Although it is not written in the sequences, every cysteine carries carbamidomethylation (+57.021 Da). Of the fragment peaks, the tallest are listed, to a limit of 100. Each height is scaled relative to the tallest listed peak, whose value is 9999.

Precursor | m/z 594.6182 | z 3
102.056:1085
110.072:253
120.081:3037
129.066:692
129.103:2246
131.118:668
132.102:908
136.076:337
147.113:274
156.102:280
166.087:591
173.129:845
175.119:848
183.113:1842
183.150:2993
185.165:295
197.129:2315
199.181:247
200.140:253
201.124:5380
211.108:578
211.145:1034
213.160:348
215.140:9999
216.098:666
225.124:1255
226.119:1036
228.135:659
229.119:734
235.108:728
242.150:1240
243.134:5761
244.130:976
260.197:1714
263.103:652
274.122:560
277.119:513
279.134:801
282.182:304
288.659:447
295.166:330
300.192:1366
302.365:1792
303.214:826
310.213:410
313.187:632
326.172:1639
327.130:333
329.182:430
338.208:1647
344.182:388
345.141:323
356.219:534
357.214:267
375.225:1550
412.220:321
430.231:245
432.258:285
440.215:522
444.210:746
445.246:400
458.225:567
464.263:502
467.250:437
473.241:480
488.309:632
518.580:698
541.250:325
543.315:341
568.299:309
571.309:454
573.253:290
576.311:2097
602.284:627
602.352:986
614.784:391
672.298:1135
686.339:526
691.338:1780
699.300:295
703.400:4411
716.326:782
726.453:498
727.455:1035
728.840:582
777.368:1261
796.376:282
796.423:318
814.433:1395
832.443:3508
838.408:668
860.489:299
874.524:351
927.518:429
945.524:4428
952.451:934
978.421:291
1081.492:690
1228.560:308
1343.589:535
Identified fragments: y1 at 175.119; y2 at 303.214; y3 at 432.258; y5 at 576.311; y5^2 at 288.659; y6 at 691.338; y7 at 838.408; y8 at 952.451; y9 at 1081.492; y9^2 at 541.250; y10 at 1228.560; y10^2 at 614.784; y11 at 1343.589; y11^2 at 672.298; y12^2 at 728.840; y13^2 at 777.368; y13^3 at 518.580; b2 at 229.119; b3 at 326.172; b2-H2O at 211.108; a1 at 102.056; a2 at 201.124; internal VPL at 310.213; internal PLDF at 473.241; internal PLDFE at 602.284; internal PLDFEN at 716.326; imm(F) at 120.081
ID: EVPLDFENFDGSEKR
Match probability: 99%
Close rivals: none close
Error: +3.4 ppm
Explained intensity: 27%

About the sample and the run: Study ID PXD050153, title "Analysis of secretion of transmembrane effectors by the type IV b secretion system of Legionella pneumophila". Source organism: Legionella pneumophila. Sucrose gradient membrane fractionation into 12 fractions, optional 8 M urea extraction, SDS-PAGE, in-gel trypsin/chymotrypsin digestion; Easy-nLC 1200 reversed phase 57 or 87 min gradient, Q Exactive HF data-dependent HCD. Enzyme: trypsin. Which fragmentation method? HCD.